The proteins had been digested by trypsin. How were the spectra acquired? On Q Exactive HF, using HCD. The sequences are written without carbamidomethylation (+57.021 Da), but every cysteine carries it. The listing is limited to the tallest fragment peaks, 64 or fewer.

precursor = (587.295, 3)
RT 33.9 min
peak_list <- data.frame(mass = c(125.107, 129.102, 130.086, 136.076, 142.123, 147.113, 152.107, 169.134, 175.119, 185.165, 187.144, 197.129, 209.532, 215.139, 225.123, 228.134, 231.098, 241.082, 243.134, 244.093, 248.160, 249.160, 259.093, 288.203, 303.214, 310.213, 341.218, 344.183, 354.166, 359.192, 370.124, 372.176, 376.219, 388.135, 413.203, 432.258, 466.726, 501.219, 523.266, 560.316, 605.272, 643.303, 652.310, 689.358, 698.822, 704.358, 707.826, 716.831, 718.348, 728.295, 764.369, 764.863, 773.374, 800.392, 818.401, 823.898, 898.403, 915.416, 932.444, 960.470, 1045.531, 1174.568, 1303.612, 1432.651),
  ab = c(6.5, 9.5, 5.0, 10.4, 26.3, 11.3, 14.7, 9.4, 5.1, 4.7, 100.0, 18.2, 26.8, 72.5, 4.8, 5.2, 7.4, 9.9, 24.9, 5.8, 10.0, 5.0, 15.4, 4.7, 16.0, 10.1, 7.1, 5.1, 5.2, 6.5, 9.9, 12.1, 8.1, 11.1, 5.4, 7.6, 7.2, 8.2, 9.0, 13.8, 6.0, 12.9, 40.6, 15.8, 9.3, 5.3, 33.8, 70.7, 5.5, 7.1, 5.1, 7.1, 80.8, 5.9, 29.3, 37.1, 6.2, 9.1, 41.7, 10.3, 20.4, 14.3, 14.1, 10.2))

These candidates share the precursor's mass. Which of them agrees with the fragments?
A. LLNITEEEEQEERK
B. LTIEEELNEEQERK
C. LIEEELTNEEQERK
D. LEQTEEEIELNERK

B = LTIEEELNEEQERK. Matched ions (b and y): 7 for A, 18 for B, 9 for C and 5 for D.

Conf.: very strong, 99%
Annotation: 147.113: y1, 303.214: y2, 432.258: y3, 560.316: y4, 689.358: y5, 818.401: y6, 932.444: y7, 466.726: y7²⁺, 1045.531: y8, 523.266: y8²⁺, 1174.568: y9, 1303.612: y10, 652.310: y10²⁺, 1432.651: y11, 716.831: y11²⁺, 773.374: y12²⁺, 823.898: y13²⁺, 215.139: b2, 129.102: y1-H2O, 130.086: y1-NH3, 800.392: y6-H2O, 915.416: y7-NH3, 643.303: y10-H2O²⁺, 707.826: y11-H2O²⁺, 764.369: y12-H2O²⁺, 764.863: y12-NH3²⁺, 197.129: b2-H2O, 310.213: b3-H2O, 187.144: a2, 225.123: internal IE-H2O, 228.134: internal LN, 231.098: internal EE-CO, 241.082: internal EE-H2O, 243.134: internal IE, 244.093: internal NE, 259.093: internal EE, 344.183: internal TIE, 354.166: internal IEE-H2O, 370.124: internal EEE-H2O, 372.176: internal IEE, 388.135: internal EEE, 501.219: internal IEEE